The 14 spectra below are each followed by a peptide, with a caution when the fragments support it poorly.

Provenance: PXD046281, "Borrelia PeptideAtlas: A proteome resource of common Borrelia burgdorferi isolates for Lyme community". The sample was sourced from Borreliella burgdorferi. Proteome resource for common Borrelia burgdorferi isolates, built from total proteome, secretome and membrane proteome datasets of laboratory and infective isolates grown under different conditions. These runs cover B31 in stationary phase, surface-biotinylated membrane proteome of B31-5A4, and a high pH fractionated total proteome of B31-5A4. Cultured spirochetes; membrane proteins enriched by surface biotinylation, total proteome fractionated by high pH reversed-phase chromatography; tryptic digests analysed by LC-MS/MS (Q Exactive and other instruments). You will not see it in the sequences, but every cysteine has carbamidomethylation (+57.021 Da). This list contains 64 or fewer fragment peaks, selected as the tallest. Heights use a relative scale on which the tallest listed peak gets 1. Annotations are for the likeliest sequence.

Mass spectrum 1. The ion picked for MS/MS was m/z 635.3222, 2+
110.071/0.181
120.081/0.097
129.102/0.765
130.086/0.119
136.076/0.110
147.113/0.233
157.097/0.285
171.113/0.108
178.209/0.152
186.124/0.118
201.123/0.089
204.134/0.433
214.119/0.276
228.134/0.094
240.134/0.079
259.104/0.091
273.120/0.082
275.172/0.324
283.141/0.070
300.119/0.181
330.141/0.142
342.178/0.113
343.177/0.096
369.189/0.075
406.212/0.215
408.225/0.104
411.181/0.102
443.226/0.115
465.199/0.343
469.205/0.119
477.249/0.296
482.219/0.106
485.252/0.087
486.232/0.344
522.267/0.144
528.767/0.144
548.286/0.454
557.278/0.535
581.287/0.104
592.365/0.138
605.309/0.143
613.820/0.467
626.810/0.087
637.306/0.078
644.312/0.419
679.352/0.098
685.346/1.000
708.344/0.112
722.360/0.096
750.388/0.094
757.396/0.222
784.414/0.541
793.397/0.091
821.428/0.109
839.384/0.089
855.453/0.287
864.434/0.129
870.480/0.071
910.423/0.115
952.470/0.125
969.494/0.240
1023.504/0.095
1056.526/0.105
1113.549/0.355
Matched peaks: 110.071 imm. H | 129.102 y1-18 | 130.086 y1-17 | 147.113 y1 | 171.113 int. AV | 186.124 y2-18 | 204.134 y2 | 259.104 int. GSN | 273.120 int. SNA | 275.172 y3 | 330.141 int. GSNA | 343.177 y7^2 | 406.212 y4 | 411.181 int. HAAM | 477.249 y5 | 528.767 y11^2 | 548.286 y6 | 557.278 y12^2 | 685.346 y7 | 784.414 y8 | 855.453 y9 | 952.470 y10-17 | 969.494 y10 | 1056.526 y11 | 1113.549 y12
Best match: (+42.01)-LGSNAVHAAMAGK at M+1 (0.99)
Chemical formula: C53H89N17O17S | Calculated monoisotopic mass: 1267.6343 Da | Share of listed intensity explained: 55% | Order taken from the database: none

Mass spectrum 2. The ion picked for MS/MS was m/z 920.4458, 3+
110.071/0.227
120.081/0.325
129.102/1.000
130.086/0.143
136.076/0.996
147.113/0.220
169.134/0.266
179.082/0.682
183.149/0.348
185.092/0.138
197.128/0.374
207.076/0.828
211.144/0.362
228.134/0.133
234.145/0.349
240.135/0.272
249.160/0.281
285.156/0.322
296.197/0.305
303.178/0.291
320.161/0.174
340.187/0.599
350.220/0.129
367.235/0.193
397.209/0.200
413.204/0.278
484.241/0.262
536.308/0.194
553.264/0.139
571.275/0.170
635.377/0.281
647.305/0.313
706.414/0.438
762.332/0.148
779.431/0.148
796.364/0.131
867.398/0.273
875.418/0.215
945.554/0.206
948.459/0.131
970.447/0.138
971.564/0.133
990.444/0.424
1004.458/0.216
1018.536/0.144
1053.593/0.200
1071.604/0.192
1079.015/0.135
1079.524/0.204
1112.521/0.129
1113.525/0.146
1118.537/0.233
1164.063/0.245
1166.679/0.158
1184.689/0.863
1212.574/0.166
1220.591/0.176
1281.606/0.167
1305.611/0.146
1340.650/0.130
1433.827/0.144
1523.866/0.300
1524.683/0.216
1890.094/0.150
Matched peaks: 120.081 imm. F | 129.102 y1-18 | 130.086 y1-17 | 136.076 imm. Y | 147.113 y1 | 234.145 y2 | 285.156 int. LGN | 397.209 y3 | 484.241 y4 | 647.305 y5 | 762.332 y6 | 875.418 y7 | 990.444 y8 | 1118.537 y9 | 1220.591 y20^2 | 1281.606 y10 | 1524.683 y12
Best match: (+42.01)-YLGNLNFKEINEYKDLDYSYSK at M+1 (0.75); (+42.01)-YLGNLN(+0.98)FKEINEYKDLDYSYSK (0.15); (+42.01)-YLGNLNFKEIN(+0.98)EYKDLDYSYSK (0.05)
Either deamidation, or the instrument picked a heavier isotope.

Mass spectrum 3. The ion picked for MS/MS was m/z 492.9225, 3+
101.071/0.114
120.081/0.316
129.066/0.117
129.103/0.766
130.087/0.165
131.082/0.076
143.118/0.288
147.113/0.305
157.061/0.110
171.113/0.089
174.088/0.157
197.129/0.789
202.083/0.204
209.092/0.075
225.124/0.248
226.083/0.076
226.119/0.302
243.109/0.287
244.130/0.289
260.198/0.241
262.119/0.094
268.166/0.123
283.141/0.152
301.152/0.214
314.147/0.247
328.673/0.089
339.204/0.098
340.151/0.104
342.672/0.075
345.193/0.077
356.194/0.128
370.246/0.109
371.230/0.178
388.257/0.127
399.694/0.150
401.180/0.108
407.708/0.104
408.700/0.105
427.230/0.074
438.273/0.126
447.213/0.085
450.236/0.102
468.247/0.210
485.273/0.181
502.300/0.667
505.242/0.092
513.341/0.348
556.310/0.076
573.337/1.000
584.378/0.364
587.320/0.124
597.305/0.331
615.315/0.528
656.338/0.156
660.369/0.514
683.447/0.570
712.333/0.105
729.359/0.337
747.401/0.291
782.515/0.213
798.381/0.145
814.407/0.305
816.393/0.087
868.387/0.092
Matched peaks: 101.071 imm. Q | 120.081 imm. F | 129.103 y1-18 | 130.087 y1-17 | 147.113 y1 | 174.088 int. NS-28 | 197.129 a2 | 202.083 int. NS | 225.124 b2 | 243.109 int. NQ | 244.130 int. DK | 260.198 y2 | 262.119 int. FN | 314.147 int. ANQ | 340.151 b3 | 356.194 int. NQL | 370.246 y3-18 | 371.230 y3-17 | 388.257 y3 | 399.694 b7-18^2 | 401.180 int. SANQ | 408.700 b7^2 | 427.230 int. ANQL | 450.236 b4-18 | 468.247 b4 | 485.273 y4-17 | 502.300 y4 | 505.242 int. DKFN | 556.310 y5-17 | 573.337 y5 | 587.320 a5 | 597.305 b5-18 | 615.315 b5 | 660.369 y6 | 712.333 b6-17 | 729.359 b6 | 747.401 y7 | 798.381 b7-18 | 816.393 b7
Best match: (-18.01)-ELDKFNSSANQLK at M+1 (0.99)
Chemical formula: C64H102N18O22 | Calculated monoisotopic mass: 1474.7416 Da | Share of listed intensity explained: 70% | Order taken from the database: E1-L2

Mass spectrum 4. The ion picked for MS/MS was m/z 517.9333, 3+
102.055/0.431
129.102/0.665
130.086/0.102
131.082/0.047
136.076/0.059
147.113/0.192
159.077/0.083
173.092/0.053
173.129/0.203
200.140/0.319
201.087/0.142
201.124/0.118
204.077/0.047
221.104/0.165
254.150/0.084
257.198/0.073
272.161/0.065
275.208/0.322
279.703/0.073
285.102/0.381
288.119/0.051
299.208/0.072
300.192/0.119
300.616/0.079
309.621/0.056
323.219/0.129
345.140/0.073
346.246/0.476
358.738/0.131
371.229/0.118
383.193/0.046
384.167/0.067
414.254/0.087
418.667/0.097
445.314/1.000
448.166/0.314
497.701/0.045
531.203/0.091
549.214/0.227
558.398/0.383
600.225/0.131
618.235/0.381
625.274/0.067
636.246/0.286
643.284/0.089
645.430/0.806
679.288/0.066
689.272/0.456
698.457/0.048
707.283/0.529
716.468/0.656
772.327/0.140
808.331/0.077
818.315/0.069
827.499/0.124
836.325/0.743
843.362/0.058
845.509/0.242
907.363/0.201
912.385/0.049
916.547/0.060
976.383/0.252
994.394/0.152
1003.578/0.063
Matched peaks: 102.055 imm. E | 129.102 y1-18 | 130.086 y1-17 | 131.082 int. SA-28 | 136.076 imm. Y | 147.113 y1 | 159.077 int. SA | 173.092 int. AE-28 | 173.129 int. SI-28 | 200.140 int. AK | 201.087 int. AE | 201.124 int. SI | 221.104 b2-64 | 254.150 int. ASI-18 | 257.198 y2-18 | 272.161 int. ASI | 275.208 y2 | 279.703 y5^2 | 285.102 b2 | 288.119 int. SAE | 299.208 int. VAK | 300.192 int. SIV | 309.621 b5-18^2 | 323.219 y6^2 | 345.140 b6-18^2 | 346.246 y3 | 358.738 y7^2 | 371.229 int. ASIV | 384.167 b3-64 | 414.254 y8-18^2 | 418.667 b7^2 | 445.314 y4 | 448.166 b3 | 497.701 b9^2 | 531.203 b4-18 | 549.214 b4 | 558.398 y5 | 618.235 b5-18 | 636.246 b5 | 643.284 b6-64 | 645.430 y6 | 679.288 a6 | 689.272 b6-18 | 698.457 y7-18 | 707.283 b6 | 716.468 y7 | 772.327 b7-64 | 808.331 a7 | 818.315 b7-18 | 827.499 y8-18 | 836.325 b7 | 843.362 b8-64 | 845.509 y8 | 907.363 b8 | 916.547 y9 | 976.383 b9-18 | 994.394 b9 | 1003.578 y10
Best match: M(+15.99)HYTSAEASIVAKK (0.98)
Chemical formula: C67H110N18O22S | Calculated monoisotopic mass: 1550.7763 Da | Error: +1.2 ppm | Share of listed intensity explained: 97% | Order taken from the database: M1-H2

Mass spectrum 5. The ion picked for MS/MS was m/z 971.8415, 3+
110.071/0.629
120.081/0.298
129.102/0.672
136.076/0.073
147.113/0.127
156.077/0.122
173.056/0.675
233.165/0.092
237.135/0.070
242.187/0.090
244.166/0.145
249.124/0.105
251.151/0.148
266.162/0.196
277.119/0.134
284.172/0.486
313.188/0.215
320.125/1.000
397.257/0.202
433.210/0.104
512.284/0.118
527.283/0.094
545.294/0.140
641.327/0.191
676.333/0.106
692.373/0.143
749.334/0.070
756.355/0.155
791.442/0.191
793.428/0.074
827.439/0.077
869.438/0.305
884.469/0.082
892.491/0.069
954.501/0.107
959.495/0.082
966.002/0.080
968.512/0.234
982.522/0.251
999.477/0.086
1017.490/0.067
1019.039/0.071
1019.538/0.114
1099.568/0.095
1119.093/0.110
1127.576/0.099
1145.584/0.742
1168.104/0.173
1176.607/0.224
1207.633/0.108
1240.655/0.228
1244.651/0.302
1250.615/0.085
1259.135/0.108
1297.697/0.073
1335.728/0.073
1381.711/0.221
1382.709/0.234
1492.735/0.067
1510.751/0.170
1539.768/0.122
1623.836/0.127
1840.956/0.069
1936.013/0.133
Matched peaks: 110.071 imm. H | 120.081 imm. F | 129.102 y1-18 | 136.076 imm. Y | 147.113 y1 | 237.135 int. HV | 242.187 int. IK | 251.151 int. LH | 266.162 y2-18 | 284.172 y2 | 313.188 int. PSK | 397.257 y3 | 512.284 y4 | 641.327 y5 | 692.373 int. PSKIEH | 756.355 y6 | 827.439 y21^3 | 869.438 y7 | 968.512 y16^2 | 982.522 y8 | 1019.039 y17^2 | 1019.538 y17^2 iso1 | 1119.093 y19^2 | 1127.576 y9-18 | 1145.584 y9 | 1168.104 y20-17^2 | 1176.607 y20^2 | 1240.655 y21^2 | 1244.651 y10 | 1381.711 y11 | 1382.709 y11 iso1 | 1492.735 y12-18 | 1510.751 y12 | 1623.836 y13 | 1936.013 y16
Best match: (+42.01)-EFIKDSLTPSKIEHVYILDEDLHK at M+2 (0.99)
Chemical formula: C133H207N31O42 | Calculated monoisotopic mass: 2910.5015 Da | Share of listed intensity explained: 64% | Order taken from the database: E1-I3, S6-L7, P9-K11

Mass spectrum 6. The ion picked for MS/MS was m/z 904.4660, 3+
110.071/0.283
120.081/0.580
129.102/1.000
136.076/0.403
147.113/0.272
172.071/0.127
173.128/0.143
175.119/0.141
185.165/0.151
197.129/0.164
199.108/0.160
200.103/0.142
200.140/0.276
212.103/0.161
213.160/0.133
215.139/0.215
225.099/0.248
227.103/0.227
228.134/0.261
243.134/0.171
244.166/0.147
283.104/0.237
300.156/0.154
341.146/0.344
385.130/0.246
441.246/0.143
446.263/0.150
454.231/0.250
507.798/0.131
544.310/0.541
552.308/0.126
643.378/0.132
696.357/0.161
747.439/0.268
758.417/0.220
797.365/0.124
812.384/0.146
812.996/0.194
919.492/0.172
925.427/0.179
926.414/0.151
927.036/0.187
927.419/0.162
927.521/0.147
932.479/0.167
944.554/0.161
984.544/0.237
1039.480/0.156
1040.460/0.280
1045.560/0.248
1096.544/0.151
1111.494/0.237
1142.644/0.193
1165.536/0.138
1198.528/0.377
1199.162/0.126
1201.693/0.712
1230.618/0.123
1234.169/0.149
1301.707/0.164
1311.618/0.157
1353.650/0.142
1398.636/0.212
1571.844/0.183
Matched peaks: none
Best match: no reliable match

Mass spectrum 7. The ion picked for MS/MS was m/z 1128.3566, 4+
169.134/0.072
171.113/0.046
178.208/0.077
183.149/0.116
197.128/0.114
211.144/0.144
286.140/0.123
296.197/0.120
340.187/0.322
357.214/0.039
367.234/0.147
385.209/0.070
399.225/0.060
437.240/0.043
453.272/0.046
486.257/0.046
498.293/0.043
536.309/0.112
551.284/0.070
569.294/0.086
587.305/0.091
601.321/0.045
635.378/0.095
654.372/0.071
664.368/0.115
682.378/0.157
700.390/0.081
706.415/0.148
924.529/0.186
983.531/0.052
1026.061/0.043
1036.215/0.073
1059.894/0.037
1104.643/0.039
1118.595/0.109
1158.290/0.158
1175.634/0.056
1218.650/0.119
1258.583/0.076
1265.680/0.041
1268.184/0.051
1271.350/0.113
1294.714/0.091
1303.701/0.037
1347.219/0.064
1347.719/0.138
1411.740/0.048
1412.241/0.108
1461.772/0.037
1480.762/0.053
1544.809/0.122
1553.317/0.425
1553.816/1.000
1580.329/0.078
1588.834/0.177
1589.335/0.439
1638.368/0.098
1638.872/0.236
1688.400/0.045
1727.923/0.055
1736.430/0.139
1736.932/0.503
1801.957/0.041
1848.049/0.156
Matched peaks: none
Best match: unassigned

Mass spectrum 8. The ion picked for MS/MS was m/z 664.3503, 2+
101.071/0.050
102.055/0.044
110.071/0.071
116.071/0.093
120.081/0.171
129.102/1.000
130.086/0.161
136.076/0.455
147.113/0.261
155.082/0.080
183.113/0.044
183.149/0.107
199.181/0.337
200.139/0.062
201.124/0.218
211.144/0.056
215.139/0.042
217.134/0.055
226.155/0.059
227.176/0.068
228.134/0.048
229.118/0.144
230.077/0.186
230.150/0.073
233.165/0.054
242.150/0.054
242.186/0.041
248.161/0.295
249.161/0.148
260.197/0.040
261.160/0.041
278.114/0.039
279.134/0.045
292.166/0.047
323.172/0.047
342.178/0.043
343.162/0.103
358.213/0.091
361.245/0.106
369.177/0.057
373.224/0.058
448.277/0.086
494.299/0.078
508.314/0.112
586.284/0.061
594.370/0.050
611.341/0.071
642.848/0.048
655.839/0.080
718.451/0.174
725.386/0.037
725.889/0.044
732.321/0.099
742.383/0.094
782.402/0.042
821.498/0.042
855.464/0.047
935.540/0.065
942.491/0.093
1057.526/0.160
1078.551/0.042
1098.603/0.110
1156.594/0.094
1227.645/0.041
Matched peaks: none
Best match: no confident match

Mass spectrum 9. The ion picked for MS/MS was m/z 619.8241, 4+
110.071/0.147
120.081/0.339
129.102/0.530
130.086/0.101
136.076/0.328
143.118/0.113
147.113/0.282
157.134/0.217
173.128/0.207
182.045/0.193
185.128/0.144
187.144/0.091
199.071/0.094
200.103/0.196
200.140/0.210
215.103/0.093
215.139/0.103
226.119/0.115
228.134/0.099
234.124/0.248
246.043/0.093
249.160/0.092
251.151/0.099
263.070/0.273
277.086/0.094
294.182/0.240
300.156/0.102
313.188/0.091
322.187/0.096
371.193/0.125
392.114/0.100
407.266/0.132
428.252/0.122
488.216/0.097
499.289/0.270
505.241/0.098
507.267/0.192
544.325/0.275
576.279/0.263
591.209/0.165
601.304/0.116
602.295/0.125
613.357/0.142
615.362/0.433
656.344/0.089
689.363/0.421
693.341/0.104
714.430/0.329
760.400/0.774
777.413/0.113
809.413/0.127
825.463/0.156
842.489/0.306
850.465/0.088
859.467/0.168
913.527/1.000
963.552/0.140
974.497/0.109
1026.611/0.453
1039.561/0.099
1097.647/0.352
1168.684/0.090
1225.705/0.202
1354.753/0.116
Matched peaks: 110.071 imm. H | 120.081 imm. F | 129.102 y1-18 | 130.086 y1-17 | 147.113 y1 | 157.134 int. AL-28 | 185.128 int. AL | 200.103 int. AQ | 200.140 int. QV-28 | 215.103 int. VD | 228.134 int. QV | 234.124 a2 | 251.151 int. HI | 263.070 int. DM(+15.99) | 277.086 int. M(+15.99)E | 294.182 y2 | 300.156 int. DAL | 313.188 int. IAQ | 322.187 int. AHI | 371.193 int. DALA | 392.114 int. DM(+15.99)E | 407.266 y3 | 428.252 int. KDAL | 488.216 b4-17 | 505.241 b4 | 544.325 y4 | 576.279 b5 | 613.357 y12^2 | 615.362 y5 | 689.363 b6 | 714.430 y6 | 760.400 b7 | 825.463 y7-17 | 842.489 y7 | 859.467 b8 | 913.527 y8 | 974.497 b9 | 1026.611 y9 | 1097.647 y10 | 1168.684 y11 | 1225.705 y12 | 1354.753 y13
Best match: NFKDALAVDM(+15.99)EGAAIAQVAHIFK at M+1 (0.99)
Chemical formula: C111H175N29O33S | Calculated monoisotopic mass: 2474.2628 Da | Share of listed intensity explained: 76% | Order taken from the database: N1-D4

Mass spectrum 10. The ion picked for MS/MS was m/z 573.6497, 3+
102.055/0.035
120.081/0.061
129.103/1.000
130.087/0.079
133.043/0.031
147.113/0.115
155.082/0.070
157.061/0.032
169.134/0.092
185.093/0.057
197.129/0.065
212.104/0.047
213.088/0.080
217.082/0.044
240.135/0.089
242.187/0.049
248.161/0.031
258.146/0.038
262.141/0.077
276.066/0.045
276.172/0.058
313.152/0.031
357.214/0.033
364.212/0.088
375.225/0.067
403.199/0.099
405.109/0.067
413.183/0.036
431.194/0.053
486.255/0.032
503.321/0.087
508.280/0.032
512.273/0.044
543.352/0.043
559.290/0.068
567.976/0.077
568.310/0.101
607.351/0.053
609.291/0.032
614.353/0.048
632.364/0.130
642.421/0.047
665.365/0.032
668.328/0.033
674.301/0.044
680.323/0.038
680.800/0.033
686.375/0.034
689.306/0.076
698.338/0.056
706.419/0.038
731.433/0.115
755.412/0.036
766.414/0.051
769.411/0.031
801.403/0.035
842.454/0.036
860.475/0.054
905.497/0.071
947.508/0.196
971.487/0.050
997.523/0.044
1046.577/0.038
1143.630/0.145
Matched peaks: none
Best match: unidentified

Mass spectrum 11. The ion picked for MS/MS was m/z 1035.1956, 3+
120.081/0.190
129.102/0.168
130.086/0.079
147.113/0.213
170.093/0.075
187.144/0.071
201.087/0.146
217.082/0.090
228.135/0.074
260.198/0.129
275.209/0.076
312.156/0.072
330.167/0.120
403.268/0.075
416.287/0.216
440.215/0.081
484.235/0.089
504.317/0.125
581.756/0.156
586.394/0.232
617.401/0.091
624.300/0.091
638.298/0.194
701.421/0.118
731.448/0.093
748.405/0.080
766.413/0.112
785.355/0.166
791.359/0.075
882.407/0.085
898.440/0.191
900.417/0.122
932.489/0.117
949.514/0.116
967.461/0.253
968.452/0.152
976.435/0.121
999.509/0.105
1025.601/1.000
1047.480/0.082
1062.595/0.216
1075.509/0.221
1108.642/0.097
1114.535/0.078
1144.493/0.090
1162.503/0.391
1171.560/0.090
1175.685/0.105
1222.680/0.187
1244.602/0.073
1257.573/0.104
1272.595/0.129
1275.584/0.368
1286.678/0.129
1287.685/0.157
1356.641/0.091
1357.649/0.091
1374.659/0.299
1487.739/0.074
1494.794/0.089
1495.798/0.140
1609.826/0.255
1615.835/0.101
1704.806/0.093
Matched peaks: 120.081 imm. F | 129.102 y1-18 | 130.086 y1-17 | 147.113 y1 | 201.087 b2 | 217.082 int. TD | 228.135 int. IN | 260.198 y2 | 312.156 int. ITD-18 | 330.167 int. ITD | 416.287 y4 | 440.215 int. PNLD | 581.756 b11^2 | 586.394 y6 | 638.298 b12^2 | 701.421 y7 | 1025.601 y10 | 1047.480 b10 | 1108.642 y11-64 | 1144.493 b11-18 | 1162.503 b11 | 1222.680 y12-64 | 1257.573 b12-18 | 1275.584 b12 | 1286.678 y12 | 1287.685 y12 iso1 | 1356.641 b13-18 | 1357.649 b13-18 iso1 | 1374.659 b13 | 1487.739 b14 | 1615.835 y15
Best match: EAVGQGDKDFDLVITDINM(+15.99)PNLDGIGVIK at M+1 (0.99)
Chemical formula: C135H220N34O47S | Calculated monoisotopic mass: 3101.5591 Da | Share of listed intensity explained: 58% | Order taken from the database: E1-A2, V3-F10, T15-I17, N18-M19, P20-L22, G24-I25, G26-V27

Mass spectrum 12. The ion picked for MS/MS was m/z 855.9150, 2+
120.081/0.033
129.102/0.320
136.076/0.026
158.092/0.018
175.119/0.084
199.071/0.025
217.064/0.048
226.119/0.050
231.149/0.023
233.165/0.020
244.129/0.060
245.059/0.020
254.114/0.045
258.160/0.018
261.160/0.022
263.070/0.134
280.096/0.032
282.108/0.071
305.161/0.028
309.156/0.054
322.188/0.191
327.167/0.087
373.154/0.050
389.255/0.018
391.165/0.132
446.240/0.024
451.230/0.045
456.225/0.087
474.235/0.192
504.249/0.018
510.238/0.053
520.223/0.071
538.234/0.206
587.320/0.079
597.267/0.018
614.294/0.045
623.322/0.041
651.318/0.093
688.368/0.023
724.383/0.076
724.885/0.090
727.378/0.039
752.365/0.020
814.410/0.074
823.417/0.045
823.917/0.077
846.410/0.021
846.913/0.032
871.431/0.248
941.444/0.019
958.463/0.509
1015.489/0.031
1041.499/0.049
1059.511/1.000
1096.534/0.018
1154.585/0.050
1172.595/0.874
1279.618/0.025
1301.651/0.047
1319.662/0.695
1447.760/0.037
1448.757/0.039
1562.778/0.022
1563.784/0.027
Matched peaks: 120.081 imm. F | 136.076 imm. Y | 158.092 y1-17 | 175.119 y1 | 199.071 b2-64 | 233.165 int. FL-28 | 244.129 int. DK | 245.059 b2-18 | 261.160 int. FL | 263.070 b2 | 305.161 y2-17 | 322.188 y2 | 327.167 b3-64 | 373.154 b3-18 | 389.255 int. KFL | 391.165 b3 | 451.230 y3 | 474.235 b4-64 | 510.238 a4 | 520.223 b4-18 | 538.234 b4 | 587.320 b5-64 | 597.267 y4-17 | 614.294 y4 | 623.322 a5 | 651.318 b5 | 688.368 b6-64 | 724.383 y12^2 | 724.885 y12^2 iso1 | 727.378 y5 | 752.365 b6 | 814.410 y6 | 823.417 p-64^2 | 823.917 p-64^2 iso1 | 846.410 p-18^2 | 846.913 p-18^2 iso1 | 871.431 y7 | 941.444 y8-17 | 958.463 y8 | 1041.499 y9-18 | 1059.511 y9 | 1096.534 b10 | 1154.585 y10-18 | 1172.595 y10 | 1301.651 y11-18 | 1319.662 y11 | 1447.760 y12 | 1448.757 y12 iso1 | 1562.778 y13 | 1563.784 y13 iso1
Best match: M(+15.99)DKFLTSGSLYEFR at M+1 (0.99)
Chemical formula: C77H116N18O24S | Calculated monoisotopic mass: 1708.8131 Da | Share of listed intensity explained: 88% | Order taken from the database: none

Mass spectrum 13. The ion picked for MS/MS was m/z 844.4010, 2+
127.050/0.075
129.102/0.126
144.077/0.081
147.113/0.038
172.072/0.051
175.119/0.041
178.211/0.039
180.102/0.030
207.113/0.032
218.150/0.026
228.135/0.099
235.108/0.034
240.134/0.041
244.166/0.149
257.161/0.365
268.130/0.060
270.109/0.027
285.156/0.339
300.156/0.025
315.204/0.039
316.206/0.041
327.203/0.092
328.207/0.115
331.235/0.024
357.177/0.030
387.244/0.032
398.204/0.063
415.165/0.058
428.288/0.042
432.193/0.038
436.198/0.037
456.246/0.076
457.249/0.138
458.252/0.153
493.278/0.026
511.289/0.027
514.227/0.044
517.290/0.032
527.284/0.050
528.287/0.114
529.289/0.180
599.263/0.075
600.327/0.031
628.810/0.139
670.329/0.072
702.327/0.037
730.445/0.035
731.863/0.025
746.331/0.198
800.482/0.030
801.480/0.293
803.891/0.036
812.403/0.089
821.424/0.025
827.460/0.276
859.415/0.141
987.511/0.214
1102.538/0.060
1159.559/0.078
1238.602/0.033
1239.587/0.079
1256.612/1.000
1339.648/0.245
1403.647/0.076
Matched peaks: none
Best match: no confident match

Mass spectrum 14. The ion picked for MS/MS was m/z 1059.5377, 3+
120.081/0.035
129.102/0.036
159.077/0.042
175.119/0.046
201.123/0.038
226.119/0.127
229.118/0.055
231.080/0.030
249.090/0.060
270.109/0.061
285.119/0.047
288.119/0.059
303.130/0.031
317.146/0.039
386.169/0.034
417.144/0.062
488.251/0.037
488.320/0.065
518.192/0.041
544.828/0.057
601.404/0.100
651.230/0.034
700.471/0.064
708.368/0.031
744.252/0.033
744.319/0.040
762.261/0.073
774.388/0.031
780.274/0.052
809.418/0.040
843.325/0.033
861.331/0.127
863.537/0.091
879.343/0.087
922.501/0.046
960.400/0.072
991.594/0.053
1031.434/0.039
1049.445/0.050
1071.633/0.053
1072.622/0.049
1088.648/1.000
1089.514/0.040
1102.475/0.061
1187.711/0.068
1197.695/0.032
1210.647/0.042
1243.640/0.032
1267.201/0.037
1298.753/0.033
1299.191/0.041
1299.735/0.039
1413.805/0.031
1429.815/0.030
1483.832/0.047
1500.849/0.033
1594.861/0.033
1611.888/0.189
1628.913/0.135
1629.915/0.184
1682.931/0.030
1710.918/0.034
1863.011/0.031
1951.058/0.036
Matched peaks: none
Best match: none found